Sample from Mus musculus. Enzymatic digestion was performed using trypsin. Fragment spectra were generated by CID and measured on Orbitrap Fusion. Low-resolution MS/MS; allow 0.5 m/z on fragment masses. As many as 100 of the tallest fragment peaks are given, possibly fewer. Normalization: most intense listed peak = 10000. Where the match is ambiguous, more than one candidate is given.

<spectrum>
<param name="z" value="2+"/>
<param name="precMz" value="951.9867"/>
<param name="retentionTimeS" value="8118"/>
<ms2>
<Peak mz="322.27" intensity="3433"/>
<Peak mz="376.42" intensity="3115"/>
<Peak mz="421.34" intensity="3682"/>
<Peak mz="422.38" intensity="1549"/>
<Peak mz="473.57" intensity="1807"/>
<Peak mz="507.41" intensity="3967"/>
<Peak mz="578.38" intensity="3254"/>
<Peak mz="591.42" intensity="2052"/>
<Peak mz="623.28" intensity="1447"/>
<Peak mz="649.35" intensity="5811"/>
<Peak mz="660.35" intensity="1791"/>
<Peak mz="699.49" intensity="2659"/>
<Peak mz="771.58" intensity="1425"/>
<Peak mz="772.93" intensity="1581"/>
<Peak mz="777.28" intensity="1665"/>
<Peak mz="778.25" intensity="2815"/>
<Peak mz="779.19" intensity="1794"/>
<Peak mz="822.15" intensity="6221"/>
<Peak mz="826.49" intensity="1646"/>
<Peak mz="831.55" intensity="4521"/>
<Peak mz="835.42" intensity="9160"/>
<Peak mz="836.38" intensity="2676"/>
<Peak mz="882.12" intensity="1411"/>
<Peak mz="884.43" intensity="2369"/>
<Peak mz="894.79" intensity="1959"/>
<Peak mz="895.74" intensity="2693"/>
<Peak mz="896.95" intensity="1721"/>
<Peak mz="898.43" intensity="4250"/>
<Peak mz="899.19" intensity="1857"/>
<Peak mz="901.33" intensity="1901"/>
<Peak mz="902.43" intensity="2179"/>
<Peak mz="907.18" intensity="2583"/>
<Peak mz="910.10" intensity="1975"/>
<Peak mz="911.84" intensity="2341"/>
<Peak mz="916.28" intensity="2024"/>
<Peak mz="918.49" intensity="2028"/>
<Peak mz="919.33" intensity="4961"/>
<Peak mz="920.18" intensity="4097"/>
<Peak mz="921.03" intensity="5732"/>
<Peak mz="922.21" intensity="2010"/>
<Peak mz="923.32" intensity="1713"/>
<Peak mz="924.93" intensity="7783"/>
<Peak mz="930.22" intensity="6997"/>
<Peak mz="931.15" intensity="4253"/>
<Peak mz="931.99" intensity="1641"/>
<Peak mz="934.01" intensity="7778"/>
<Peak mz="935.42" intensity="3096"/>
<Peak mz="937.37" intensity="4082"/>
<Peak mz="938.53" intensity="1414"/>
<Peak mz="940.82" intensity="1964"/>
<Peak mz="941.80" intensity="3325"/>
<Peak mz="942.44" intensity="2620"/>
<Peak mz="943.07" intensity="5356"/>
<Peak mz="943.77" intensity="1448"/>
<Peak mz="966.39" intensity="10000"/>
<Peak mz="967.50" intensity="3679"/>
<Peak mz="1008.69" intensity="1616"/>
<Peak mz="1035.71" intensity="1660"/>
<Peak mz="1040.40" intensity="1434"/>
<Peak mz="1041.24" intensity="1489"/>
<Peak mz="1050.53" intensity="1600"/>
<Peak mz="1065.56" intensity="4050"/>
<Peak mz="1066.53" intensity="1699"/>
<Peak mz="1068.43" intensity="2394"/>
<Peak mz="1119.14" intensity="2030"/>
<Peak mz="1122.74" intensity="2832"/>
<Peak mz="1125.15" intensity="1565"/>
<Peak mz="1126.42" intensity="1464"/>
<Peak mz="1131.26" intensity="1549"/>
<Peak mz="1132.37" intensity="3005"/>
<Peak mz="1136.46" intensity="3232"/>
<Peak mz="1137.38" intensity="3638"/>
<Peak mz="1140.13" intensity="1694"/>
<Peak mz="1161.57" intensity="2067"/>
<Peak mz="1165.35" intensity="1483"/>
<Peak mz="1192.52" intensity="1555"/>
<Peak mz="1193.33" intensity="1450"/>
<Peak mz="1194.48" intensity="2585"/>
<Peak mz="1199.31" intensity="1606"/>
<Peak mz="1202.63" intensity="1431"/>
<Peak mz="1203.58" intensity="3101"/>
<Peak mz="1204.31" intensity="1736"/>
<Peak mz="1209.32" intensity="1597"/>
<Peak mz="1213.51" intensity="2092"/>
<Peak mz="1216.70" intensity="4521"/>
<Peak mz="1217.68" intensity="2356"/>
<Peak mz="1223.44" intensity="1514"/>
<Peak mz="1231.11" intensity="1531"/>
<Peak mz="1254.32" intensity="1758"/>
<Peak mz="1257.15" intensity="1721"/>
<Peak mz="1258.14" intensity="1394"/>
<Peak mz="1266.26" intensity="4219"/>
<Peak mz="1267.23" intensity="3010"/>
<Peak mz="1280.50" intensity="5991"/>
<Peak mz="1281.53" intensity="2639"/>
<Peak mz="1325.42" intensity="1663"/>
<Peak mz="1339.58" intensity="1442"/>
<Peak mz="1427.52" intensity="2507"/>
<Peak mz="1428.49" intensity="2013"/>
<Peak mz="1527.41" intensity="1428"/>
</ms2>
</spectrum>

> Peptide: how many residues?
Length: 16 residues.

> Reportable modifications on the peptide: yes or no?
Yes. Mods: a TMT 6/10/11-plex tag on K16.

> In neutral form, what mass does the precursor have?
First m/z − 1.00728, then × 2: 1901.959 Da.

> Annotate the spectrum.
ion	m/z
y(1)	376.42
y(2)	507.41
y(3)	578.38
y(4)	649.35
y(5)	778.25
y(6)	835.42
y(7)	966.39
y(8)	1065.56
y(10)	1223.44
y(11)	1280.50
y(12)	1427.52
y(14)++	831.55
b(5)	623.28
b(9)	937.37
b(10)	1068.43
b(13)	1325.42
b(10)-H2O	1050.53
p-H2O++	943.07
y(5) iso1	779.19
y(6) iso1	836.38
b(9) iso1	938.53
y(7) iso1	967.50
y(8) iso1	1066.53
y(11) iso1	1281.53
y(12) iso1	1428.49

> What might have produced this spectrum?
LQSFFGGTVMGEAAMK[+229.1629]
Certainty: 99%

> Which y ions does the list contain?
y1, y2, y3, y4, y5, y6, y7, y8, y10, y11, y12 and y14.

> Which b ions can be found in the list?
b5, b9, b10 and b13.